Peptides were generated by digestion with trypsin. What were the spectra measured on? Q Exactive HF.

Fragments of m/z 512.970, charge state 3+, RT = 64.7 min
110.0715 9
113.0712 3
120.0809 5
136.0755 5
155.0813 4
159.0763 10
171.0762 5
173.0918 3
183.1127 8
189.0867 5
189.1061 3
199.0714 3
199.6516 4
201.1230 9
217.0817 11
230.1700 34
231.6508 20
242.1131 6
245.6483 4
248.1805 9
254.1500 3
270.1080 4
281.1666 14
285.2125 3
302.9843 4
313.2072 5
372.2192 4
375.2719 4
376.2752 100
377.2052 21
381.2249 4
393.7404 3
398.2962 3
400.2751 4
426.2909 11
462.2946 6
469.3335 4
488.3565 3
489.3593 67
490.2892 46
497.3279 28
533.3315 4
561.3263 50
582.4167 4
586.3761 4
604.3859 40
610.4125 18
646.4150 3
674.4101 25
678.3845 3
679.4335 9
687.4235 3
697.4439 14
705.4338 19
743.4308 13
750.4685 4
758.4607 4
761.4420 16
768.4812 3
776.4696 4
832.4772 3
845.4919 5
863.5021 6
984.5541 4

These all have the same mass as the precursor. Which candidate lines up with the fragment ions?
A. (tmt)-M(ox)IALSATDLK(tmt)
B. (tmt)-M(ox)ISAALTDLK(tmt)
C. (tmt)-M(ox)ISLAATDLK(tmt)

A; (tmt)-M(ox)IALSATDLK(tmt). The number of matched b and y ions is 12 for A, 7 for B and 9 for C.

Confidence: 99%
What each peak is: 376.2752 is y1 | 489.3593 is y2 | 561.3263 is b3 | 490.2892 is b2 | 604.3859 is y3 | 230.1700 is tag ion | 497.3279 is b3-CH4SO | 674.4101 is b4 | 377.2052 is b1 | 705.4338 is y4 | 610.4125 is b4-CH4SO | 761.4420 is b5 | 697.4439 is b5-CH4SO | 743.4308 is b5-H2O | 426.2909 is b2-CH4SO | 217.0817 is TD internal | 159.0763 is SA internal | 201.1230 is LS internal | 183.1127 is LS-H2O internal | 462.2946 is a2 | 863.5021 is y6 | 845.4919 is y6-H2O | 189.0867 is TD-CO internal | 984.5541 is b8-CH4SO | 758.4607 is y5-H2O | 155.0813 is AT-H2O internal | 776.4696 is y5 | 533.3315 is a3 | 586.3761 is y3-H2O | 768.4812 is b6-CH4SO | 199.0714 is TD-H2O internal | 832.4772 is b6 | 646.4150 is a4 | 173.0918 is AT internal | 687.4235 is y4-H2O